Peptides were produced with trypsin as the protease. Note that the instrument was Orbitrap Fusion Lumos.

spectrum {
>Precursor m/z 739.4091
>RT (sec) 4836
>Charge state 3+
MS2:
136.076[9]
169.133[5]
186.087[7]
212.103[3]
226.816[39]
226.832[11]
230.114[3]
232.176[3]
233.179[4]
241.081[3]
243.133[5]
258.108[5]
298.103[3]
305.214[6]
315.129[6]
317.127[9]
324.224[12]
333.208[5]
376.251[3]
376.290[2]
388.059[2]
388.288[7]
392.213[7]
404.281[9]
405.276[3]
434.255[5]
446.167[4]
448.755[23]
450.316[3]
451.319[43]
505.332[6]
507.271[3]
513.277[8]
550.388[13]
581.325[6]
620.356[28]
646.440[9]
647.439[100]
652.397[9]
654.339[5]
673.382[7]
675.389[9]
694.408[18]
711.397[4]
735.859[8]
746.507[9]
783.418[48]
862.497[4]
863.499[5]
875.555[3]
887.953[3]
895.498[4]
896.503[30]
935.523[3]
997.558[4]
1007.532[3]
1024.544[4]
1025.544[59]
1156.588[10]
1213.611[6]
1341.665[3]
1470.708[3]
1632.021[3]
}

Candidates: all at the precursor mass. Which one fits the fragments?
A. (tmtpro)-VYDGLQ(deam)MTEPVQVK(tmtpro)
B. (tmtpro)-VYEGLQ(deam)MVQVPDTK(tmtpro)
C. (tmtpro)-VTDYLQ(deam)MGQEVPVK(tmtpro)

Answer: C
Matching b and y ions: 4 for A, 3 for B and 16 for C.

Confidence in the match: 99%
What each peak is: 451.319 [y1]; 550.388 [y2]; 647.439 [y3]; 324.224 [y3 2+]; 746.507 [y4]; 875.555 [y5]; 404.281 [b1]; 505.332 [b2]; 620.356 [b3]; 783.418 [b4]; 896.503 [b5]; 1025.544 [b6]; 1156.588 [b7]; 1213.611 [b8]; 1341.665 [b9]; 1470.708 [b10]; 1007.532 [b6-H2O]; 376.290 [a1]; 186.087 [internal-GQ]; 230.114 [internal-QE-CO]; 243.133 [internal-LQ(deam)]; 258.108 [internal-QE]; 315.129 [internal-GQE]; 317.127 [internal-MGQ]; 446.167 [internal-Q(deam)MGQ]; 136.076 [immonium Y]; 305.214 [cleaved tag]